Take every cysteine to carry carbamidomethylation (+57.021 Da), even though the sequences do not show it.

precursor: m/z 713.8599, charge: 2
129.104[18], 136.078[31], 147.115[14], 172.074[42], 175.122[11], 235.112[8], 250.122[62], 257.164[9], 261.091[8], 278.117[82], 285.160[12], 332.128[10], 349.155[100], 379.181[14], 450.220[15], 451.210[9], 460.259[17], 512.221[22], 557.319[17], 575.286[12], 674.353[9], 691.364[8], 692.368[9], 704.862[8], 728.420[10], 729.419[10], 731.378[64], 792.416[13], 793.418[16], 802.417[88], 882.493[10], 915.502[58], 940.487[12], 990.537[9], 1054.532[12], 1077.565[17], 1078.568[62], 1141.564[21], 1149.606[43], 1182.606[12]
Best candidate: NYAYIAGVDEVGR
Match confidence: secure, 99%
Mods: none | Chemical formula: C63H95N17O21 | Monoisotopic mass: 1425.6888 Da | Backbone bonds with an ion: 9 of 12 | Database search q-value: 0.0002 | Order not shown by the fragments: N1-Y2, E10-G12
Assigned peaks: imm(Y) (136.078); y1 (175.122); int YA (235.112); a2 (250.122); b2-NH3 (261.091); b2 (278.117); b3-NH3 (332.128); b3 (349.155); y4 (460.259); b4 (512.221); y5 (575.286); y6 (674.353); p-H2O²⁺ (704.862); y7 (731.378); y8 (802.417); y9 (915.502); y10 (1078.568); y11 (1149.606)
Probable co-eluting peptide: GNISNFTQLAGM(ox)R/2 at m/z 712.86, with b2 (172.074); b3 (285.160); y3 (379.181); y4 (450.220); y6 (691.364); y7 (792.416)

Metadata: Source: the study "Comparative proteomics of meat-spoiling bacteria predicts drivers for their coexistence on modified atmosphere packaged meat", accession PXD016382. Sample conditions: material: bacterial cells; medium: meat simulation medium; time: exponential growth phase. Enzyme used for proteolysis: trypsin. Fragmentation by HCD; spectra measured on Q Exactive HF-X.